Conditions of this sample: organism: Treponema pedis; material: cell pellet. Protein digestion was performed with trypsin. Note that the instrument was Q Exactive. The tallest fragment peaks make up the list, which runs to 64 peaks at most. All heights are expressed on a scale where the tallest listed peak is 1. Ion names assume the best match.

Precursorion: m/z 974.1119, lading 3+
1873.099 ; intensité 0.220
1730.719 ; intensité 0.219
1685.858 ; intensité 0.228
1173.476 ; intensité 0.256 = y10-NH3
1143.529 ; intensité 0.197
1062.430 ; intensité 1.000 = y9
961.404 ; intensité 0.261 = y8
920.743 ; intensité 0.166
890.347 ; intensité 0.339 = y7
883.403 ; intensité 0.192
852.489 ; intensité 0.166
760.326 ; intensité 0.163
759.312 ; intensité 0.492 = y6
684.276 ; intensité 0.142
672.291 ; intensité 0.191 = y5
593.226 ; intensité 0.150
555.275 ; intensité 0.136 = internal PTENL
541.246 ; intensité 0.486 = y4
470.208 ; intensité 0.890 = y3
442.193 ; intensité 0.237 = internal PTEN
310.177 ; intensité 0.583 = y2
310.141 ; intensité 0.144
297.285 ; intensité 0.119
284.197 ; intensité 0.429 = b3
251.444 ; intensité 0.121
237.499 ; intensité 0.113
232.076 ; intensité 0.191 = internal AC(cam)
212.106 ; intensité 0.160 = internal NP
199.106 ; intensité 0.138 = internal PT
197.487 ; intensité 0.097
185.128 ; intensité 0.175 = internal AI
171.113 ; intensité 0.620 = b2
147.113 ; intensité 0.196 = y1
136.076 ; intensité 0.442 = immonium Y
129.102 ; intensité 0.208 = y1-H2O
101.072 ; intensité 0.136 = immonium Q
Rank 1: VAIATDYNPGSSPTENLQTAMSMAC(cam)YK
Certainty: 90%
Next best: n/a
Modifications: carbamidomethylation on C25 | Molecular formula: C123H194N32O44S3 | Monoisotopic mass: 2919.3089 Da | Intensity explained: 76% | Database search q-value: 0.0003 | Precursor neutral mass: 2919.314 Da | Order not fixed by the main ion series: V1-A2, A4-Q18